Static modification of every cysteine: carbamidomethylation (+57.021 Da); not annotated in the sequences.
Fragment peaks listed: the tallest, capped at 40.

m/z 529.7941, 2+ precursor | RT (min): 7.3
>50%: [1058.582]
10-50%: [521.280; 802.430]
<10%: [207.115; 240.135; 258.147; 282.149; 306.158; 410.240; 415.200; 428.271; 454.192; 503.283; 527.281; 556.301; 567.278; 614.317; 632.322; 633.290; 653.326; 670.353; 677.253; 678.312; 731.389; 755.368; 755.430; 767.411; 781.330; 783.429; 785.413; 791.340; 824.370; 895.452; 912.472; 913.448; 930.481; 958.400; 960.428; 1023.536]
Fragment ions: 240.135: b2-NH3+, 258.147: y2-H2O+, 410.240: b4-NH3+, 503.283: y4+, 521.280: p-NH3++, 556.301: b5+, 614.317: y5-H2O+, 632.322: y5+, 653.326: b6-NH3+, 670.353: b6+, 731.389: y6+, 783.429: b7+, 785.413: y7-NH3+, 802.430: y7+, 895.452: b8-NH3+, 912.472: b8+, 913.448: y8-NH3+, 930.481: y8+, 1058.582: p+
Call: KQAVENLEK
Certainty: 0.99
Modifications: none
Chemical formula: C45H79N13O16
Calculated mass: 1057.5768 Da
Mass error: -3.0 ppm
Residues whose order the peaks leave open: none

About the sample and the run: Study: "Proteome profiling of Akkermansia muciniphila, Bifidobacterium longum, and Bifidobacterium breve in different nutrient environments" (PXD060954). Organism: Akkermansia muciniphila ATCC BAA-835. The sample: strain: ATCC BAA-835; treatment: monoculture; medium: BHI base medium; material: cell pellet; time: 24 h. The proteins underwent trypsin digestion. Spectra from timsTOF Pro.